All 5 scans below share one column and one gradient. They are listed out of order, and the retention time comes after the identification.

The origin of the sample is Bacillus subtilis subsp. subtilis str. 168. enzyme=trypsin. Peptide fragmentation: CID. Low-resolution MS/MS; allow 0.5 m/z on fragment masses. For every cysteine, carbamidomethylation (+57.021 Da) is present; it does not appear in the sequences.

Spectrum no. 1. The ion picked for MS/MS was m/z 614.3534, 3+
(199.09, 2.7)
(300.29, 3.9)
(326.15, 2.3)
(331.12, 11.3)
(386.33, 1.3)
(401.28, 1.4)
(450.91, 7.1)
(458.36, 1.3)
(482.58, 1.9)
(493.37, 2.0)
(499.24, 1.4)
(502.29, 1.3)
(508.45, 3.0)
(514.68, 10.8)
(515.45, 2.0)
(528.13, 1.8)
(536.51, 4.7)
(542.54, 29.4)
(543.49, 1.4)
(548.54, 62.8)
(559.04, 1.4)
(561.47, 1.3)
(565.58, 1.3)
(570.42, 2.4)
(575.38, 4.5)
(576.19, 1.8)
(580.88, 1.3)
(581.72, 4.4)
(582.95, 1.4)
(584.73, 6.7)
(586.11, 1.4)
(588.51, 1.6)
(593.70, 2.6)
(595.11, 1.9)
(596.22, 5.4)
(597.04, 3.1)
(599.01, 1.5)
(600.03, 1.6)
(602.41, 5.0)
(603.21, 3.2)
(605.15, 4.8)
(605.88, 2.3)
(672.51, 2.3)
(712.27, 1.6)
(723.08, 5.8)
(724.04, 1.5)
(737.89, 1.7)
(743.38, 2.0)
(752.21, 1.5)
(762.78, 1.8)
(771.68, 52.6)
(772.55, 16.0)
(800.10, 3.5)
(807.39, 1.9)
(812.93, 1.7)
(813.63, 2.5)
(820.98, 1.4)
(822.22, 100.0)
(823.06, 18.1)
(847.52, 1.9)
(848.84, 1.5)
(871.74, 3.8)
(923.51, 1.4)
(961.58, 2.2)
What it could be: {"VVTPTNLTDKQKDIIR": "99%"}
Fragment annotation:
(199.09, 2.7) <b2>
(300.29, 3.9) <b3>
(326.15, 2.3) <unknown>
(331.12, 11.3) <unknown>
(386.33, 1.3) <unknown>
(401.28, 1.4) <unknown>
(450.91, 7.1) <y7^2>
(458.36, 1.3) <unknown>
(482.58, 1.9) <unknown>
(493.37, 2.0) <unknown>
(499.24, 1.4) <unknown>
(502.29, 1.3) <unknown>
(508.45, 3.0) <y8^2>
(514.68, 10.8) <y13^3>
(515.45, 2.0) <unknown>
(528.13, 1.8) <unknown>
(536.51, 4.7) <unknown>
(542.54, 29.4) <y14-H2O^3>
(543.49, 1.4) <unknown>
(548.54, 62.8) <y14^3>
(559.04, 1.4) <unknown>
(561.47, 1.3) <unknown>
(565.58, 1.3) <unknown>
(570.42, 2.4) <unknown>
(575.38, 4.5) <unknown>
(576.19, 1.8) <unknown>
(580.88, 1.3) <unknown>
(581.72, 4.4) <unknown>
(582.95, 1.4) <unknown>
(584.73, 6.7) <unknown>
(586.11, 1.4) <unknown>
(588.51, 1.6) <unknown>
(593.70, 2.6) <unknown>
(595.11, 1.9) <unknown>
(596.22, 5.4) <unknown>
(597.04, 3.1) <unknown>
(599.01, 1.5) <unknown>
(600.03, 1.6) <unknown>
(602.41, 5.0) <unknown>
(603.21, 3.2) <unknown>
(605.15, 4.8) <unknown>
(605.88, 2.3) <unknown>
(672.51, 2.3) <y11^2>
(712.27, 1.6) <unknown>
(723.08, 5.8) <y12^2>
(724.04, 1.5) <unknown>
(737.89, 1.7) <unknown>
(743.38, 2.0) <unknown>
(752.21, 1.5) <unknown>
(762.78, 1.8) <unknown>
(771.68, 52.6) <y13^2>
(772.55, 16.0) <unknown>
(800.10, 3.5) <unknown>
(807.39, 1.9) <unknown>
(812.93, 1.7) <unknown>
(813.63, 2.5) <unknown>
(820.98, 1.4) <unknown>
(822.22, 100.0) <y14^2>
(823.06, 18.1) <unknown>
(847.52, 1.9) <unknown>
(848.84, 1.5) <unknown>
(871.74, 3.8) <y15^2>
(923.51, 1.4) <unknown>
(961.58, 2.2) <unknown>
tR = 24.7 min

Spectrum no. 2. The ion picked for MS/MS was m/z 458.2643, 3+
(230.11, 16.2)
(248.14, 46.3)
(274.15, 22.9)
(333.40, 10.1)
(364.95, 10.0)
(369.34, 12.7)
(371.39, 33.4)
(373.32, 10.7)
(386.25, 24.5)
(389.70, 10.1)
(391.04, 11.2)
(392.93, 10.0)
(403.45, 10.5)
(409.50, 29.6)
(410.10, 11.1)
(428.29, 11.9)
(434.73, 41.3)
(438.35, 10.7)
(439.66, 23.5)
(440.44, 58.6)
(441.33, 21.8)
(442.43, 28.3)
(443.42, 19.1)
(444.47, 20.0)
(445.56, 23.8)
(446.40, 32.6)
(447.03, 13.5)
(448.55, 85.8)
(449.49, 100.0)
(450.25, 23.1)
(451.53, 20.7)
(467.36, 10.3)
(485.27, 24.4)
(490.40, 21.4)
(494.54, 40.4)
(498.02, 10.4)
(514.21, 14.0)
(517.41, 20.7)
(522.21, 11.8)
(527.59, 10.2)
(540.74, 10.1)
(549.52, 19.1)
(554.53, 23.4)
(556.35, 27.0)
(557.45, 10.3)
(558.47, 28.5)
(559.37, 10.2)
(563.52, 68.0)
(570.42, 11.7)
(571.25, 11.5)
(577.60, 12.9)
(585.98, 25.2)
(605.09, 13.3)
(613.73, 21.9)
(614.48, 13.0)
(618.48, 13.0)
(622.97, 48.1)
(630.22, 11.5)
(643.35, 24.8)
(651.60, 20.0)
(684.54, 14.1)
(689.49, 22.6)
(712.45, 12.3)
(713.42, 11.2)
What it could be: {"AGEKVAKAQIETK": "99%"}
Fragment annotation:
(230.11, 16.2) <unknown>
(248.14, 46.3) <y2>
(274.15, 22.9) <unknown>
(333.40, 10.1) <unknown>
(364.95, 10.0) <unknown>
(369.34, 12.7) <unknown>
(371.39, 33.4) <unknown>
(373.32, 10.7) <unknown>
(386.25, 24.5) <b4>
(389.70, 10.1) <unknown>
(391.04, 11.2) <unknown>
(392.93, 10.0) <unknown>
(403.45, 10.5) <unknown>
(409.50, 29.6) <y7^2>
(410.10, 11.1) <unknown>
(428.29, 11.9) <unknown>
(434.73, 41.3) <y12^3>
(438.35, 10.7) <unknown>
(439.66, 23.5) <unknown>
(440.44, 58.6) <unknown>
(441.33, 21.8) <unknown>
(442.43, 28.3) <b9^2>
(443.42, 19.1) <unknown>
(444.47, 20.0) <unknown>
(445.56, 23.8) <unknown>
(446.40, 32.6) <unknown>
(447.03, 13.5) <unknown>
(448.55, 85.8) <unknown>
(449.49, 100.0) <unknown>
(450.25, 23.1) <unknown>
(451.53, 20.7) <unknown>
(467.36, 10.3) <unknown>
(485.27, 24.4) <b5>
(490.40, 21.4) <y4>
(494.54, 40.4) <y9^2>
(498.02, 10.4) <unknown>
(514.21, 14.0) <unknown>
(517.41, 20.7) <unknown>
(522.21, 11.8) <unknown>
(527.59, 10.2) <unknown>
(540.74, 10.1) <unknown>
(549.52, 19.1) <unknown>
(554.53, 23.4) <unknown>
(556.35, 27.0) <b6>
(557.45, 10.3) <b6 isotope>
(558.47, 28.5) <y10^2>
(559.37, 10.2) <unknown>
(563.52, 68.0) <b11^2>
(570.42, 11.7) <unknown>
(571.25, 11.5) <unknown>
(577.60, 12.9) <unknown>
(585.98, 25.2) <unknown>
(605.09, 13.3) <unknown>
(613.73, 21.9) <unknown>
(614.48, 13.0) <unknown>
(618.48, 13.0) <y5>
(622.97, 48.1) <y11^2>
(630.22, 11.5) <unknown>
(643.35, 24.8) <unknown>
(651.60, 20.0) <y12^2>
(684.54, 14.1) <b7>
(689.49, 22.6) <y6>
(712.45, 12.3) <unknown>
(713.42, 11.2) <unknown>
tR = 10.2 min

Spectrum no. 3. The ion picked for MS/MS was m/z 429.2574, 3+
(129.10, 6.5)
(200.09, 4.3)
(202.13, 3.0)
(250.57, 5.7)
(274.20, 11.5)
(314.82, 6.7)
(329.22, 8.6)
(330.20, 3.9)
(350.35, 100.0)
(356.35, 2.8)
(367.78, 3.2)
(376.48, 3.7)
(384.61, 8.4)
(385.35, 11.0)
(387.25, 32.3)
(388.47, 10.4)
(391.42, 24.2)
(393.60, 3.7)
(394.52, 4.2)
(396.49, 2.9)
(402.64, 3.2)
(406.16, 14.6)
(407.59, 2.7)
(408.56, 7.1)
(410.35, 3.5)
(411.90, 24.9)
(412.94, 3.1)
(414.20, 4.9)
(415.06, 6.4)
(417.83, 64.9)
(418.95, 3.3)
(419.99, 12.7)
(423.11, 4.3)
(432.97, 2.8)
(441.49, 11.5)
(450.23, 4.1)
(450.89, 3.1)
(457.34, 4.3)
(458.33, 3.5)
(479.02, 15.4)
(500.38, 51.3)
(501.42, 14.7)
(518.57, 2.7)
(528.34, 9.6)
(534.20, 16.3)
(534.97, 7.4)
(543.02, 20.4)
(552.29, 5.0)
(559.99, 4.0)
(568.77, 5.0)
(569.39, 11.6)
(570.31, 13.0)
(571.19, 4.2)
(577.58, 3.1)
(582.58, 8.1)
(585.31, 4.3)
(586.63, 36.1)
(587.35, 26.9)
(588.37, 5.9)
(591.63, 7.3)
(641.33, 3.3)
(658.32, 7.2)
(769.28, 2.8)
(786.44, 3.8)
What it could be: {"NSQKEAKLIVR": "99%"}
Fragment annotation:
(129.10, 6.5) <unknown>
(200.09, 4.3) <unknown>
(202.13, 3.0) <b2>
(250.57, 5.7) <unknown>
(274.20, 11.5) <y2>
(314.82, 6.7) <y5^2>
(329.22, 8.6) <unknown>
(330.20, 3.9) <unknown>
(350.35, 100.0) <y6^2>
(356.35, 2.8) <unknown>
(367.78, 3.2) <unknown>
(376.48, 3.7) <unknown>
(384.61, 8.4) <unknown>
(385.35, 11.0) <unknown>
(387.25, 32.3) <y3>
(388.47, 10.4) <unknown>
(391.42, 24.2) <y10^3>
(393.60, 3.7) <unknown>
(394.52, 4.2) <unknown>
(396.49, 2.9) <unknown>
(402.64, 3.2) <unknown>
(406.16, 14.6) <unknown>
(407.59, 2.7) <unknown>
(408.56, 7.1) <unknown>
(410.35, 3.5) <unknown>
(411.90, 24.9) <unknown>
(412.94, 3.1) <unknown>
(414.20, 4.9) <unknown>
(415.06, 6.4) <unknown>
(417.83, 64.9) <unknown>
(418.95, 3.3) <unknown>
(419.99, 12.7) <unknown>
(423.11, 4.3) <unknown>
(432.97, 2.8) <unknown>
(441.49, 11.5) <b8-H2O^2>
(450.23, 4.1) <b8^2>
(450.89, 3.1) <unknown>
(457.34, 4.3) <unknown>
(458.33, 3.5) <unknown>
(479.02, 15.4) <y8^2>
(500.38, 51.3) <y4>
(501.42, 14.7) <y4 isotope>
(518.57, 2.7) <unknown>
(528.34, 9.6) <unknown>
(534.20, 16.3) <unknown>
(534.97, 7.4) <unknown>
(543.02, 20.4) <y9^2>
(552.29, 5.0) <unknown>
(559.99, 4.0) <unknown>
(568.77, 5.0) <unknown>
(569.39, 11.6) <unknown>
(570.31, 13.0) <unknown>
(571.19, 4.2) <unknown>
(577.58, 3.1) <unknown>
(582.58, 8.1) <unknown>
(585.31, 4.3) <unknown>
(586.63, 36.1) <y10^2>
(587.35, 26.9) <b5>
(588.37, 5.9) <b5 isotope>
(591.63, 7.3) <unknown>
(641.33, 3.3) <unknown>
(658.32, 7.2) <b6>
(769.28, 2.8) <unknown>
(786.44, 3.8) <b7>
tR = 10.8 min

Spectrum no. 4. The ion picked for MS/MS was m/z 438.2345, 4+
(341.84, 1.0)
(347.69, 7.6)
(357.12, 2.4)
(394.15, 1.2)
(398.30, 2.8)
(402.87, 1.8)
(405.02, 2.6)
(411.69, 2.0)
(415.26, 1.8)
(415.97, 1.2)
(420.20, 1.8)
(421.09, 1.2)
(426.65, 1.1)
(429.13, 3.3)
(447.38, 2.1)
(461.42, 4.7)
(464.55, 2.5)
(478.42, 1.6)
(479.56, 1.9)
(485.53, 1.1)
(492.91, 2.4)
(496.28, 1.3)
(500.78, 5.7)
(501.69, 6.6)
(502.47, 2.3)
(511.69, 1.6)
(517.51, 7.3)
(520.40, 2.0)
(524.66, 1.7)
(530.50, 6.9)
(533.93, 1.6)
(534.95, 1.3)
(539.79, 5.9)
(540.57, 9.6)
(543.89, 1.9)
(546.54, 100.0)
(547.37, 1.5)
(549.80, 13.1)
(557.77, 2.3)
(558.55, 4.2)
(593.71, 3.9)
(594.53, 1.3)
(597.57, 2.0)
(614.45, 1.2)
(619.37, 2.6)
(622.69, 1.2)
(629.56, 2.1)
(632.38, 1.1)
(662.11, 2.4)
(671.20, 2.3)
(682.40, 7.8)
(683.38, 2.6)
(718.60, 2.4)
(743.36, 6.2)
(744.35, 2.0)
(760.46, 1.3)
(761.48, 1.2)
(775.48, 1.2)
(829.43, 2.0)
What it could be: {"LSNLEKHVFGSKLYD": "99%"}
Fragment annotation:
(341.84, 1.0) <unknown>
(347.69, 7.6) <unknown>
(357.12, 2.4) <unknown>
(394.15, 1.2) <unknown>
(398.30, 2.8) <unknown>
(402.87, 1.8) <unknown>
(405.02, 2.6) <unknown>
(411.69, 2.0) <unknown>
(415.26, 1.8) <unknown>
(415.97, 1.2) <unknown>
(420.20, 1.8) <unknown>
(421.09, 1.2) <unknown>
(426.65, 1.1) <unknown>
(429.13, 3.3) <unknown>
(447.38, 2.1) <unknown>
(461.42, 4.7) <b8^2>
(464.55, 2.5) <unknown>
(478.42, 1.6) <unknown>
(479.56, 1.9) <unknown>
(485.53, 1.1) <unknown>
(492.91, 2.4) <unknown>
(496.28, 1.3) <unknown>
(500.78, 5.7) <unknown>
(501.69, 6.6) <unknown>
(502.47, 2.3) <unknown>
(511.69, 1.6) <unknown>
(517.51, 7.3) <unknown>
(520.40, 2.0) <unknown>
(524.66, 1.7) <unknown>
(530.50, 6.9) <unknown>
(533.93, 1.6) <unknown>
(534.95, 1.3) <unknown>
(539.79, 5.9) <unknown>
(540.57, 9.6) <y14-H2O^3>
(543.89, 1.9) <unknown>
(546.54, 100.0) <y14^3>
(547.37, 1.5) <unknown>
(549.80, 13.1) <unknown>
(557.77, 2.3) <unknown>
(558.55, 4.2) <unknown>
(593.71, 3.9) <unknown>
(594.53, 1.3) <unknown>
(597.57, 2.0) <unknown>
(614.45, 1.2) <unknown>
(619.37, 2.6) <unknown>
(622.69, 1.2) <unknown>
(629.56, 2.1) <unknown>
(632.38, 1.1) <unknown>
(662.11, 2.4) <unknown>
(671.20, 2.3) <unknown>
(682.40, 7.8) <y6>
(683.38, 2.6) <y6 isotope>
(718.60, 2.4) <unknown>
(743.36, 6.2) <unknown>
(744.35, 2.0) <unknown>
(760.46, 1.3) <unknown>
(761.48, 1.2) <unknown>
(775.48, 1.2) <unknown>
(829.43, 2.0) <unknown>
tR = 28.1 min

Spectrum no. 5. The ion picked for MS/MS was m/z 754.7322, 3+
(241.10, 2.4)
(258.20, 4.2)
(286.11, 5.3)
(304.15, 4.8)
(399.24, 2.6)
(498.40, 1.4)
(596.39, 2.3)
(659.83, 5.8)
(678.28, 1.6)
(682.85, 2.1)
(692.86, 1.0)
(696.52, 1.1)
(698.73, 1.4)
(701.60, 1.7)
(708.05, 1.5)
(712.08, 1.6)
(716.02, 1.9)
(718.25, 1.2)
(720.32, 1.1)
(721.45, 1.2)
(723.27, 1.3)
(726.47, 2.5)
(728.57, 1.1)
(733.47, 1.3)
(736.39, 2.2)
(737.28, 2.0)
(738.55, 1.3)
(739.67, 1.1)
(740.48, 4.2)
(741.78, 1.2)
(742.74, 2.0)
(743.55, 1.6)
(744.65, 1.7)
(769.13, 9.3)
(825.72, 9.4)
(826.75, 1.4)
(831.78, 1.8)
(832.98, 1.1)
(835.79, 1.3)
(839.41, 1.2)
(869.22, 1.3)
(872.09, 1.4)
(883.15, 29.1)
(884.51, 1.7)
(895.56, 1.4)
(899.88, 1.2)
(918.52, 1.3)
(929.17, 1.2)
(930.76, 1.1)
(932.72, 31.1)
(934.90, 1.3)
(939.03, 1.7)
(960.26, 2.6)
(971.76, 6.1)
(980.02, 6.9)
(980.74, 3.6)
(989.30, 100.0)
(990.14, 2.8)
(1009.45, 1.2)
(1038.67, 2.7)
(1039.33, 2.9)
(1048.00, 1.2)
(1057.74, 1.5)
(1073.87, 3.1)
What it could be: {"WVLVDLGDVVVHVFHKDER": "99%"}
Fragment annotation:
(241.10, 2.4) <unknown>
(258.20, 4.2) <a2>
(286.11, 5.3) <unknown>
(304.15, 4.8) <y2>
(399.24, 2.6) <b3>
(498.40, 1.4) <unknown>
(596.39, 2.3) <unknown>
(659.83, 5.8) <y17^3>
(678.28, 1.6) <unknown>
(682.85, 2.1) <y11^2>
(692.86, 1.0) <unknown>
(696.52, 1.1) <unknown>
(698.73, 1.4) <unknown>
(701.60, 1.7) <unknown>
(708.05, 1.5) <unknown>
(712.08, 1.6) <unknown>
(716.02, 1.9) <unknown>
(718.25, 1.2) <unknown>
(720.32, 1.1) <unknown>
(721.45, 1.2) <unknown>
(723.27, 1.3) <unknown>
(726.47, 2.5) <b6>
(728.57, 1.1) <unknown>
(733.47, 1.3) <unknown>
(736.39, 2.2) <unknown>
(737.28, 2.0) <unknown>
(738.55, 1.3) <unknown>
(739.67, 1.1) <unknown>
(740.48, 4.2) <y12^2>
(741.78, 1.2) <unknown>
(742.74, 2.0) <unknown>
(743.55, 1.6) <unknown>
(744.65, 1.7) <unknown>
(769.13, 9.3) <y13^2>
(825.72, 9.4) <y14^2>
(826.75, 1.4) <unknown>
(831.78, 1.8) <unknown>
(832.98, 1.1) <unknown>
(835.79, 1.3) <unknown>
(839.41, 1.2) <unknown>
(869.22, 1.3) <unknown>
(872.09, 1.4) <unknown>
(883.15, 29.1) <y15^2>
(884.51, 1.7) <unknown>
(895.56, 1.4) <unknown>
(899.88, 1.2) <unknown>
(918.52, 1.3) <unknown>
(929.17, 1.2) <unknown>
(930.76, 1.1) <unknown>
(932.72, 31.1) <y16^2>
(934.90, 1.3) <unknown>
(939.03, 1.7) <unknown>
(960.26, 2.6) <unknown>
(971.76, 6.1) <unknown>
(980.02, 6.9) <unknown>
(980.74, 3.6) <unknown>
(989.30, 100.0) <y17^2>
(990.14, 2.8) <unknown>
(1009.45, 1.2) <unknown>
(1038.67, 2.7) <y18^2>
(1039.33, 2.9) <unknown>
(1048.00, 1.2) <unknown>
(1057.74, 1.5) <unknown>
(1073.87, 3.1) <unknown>
tR = 61.6 min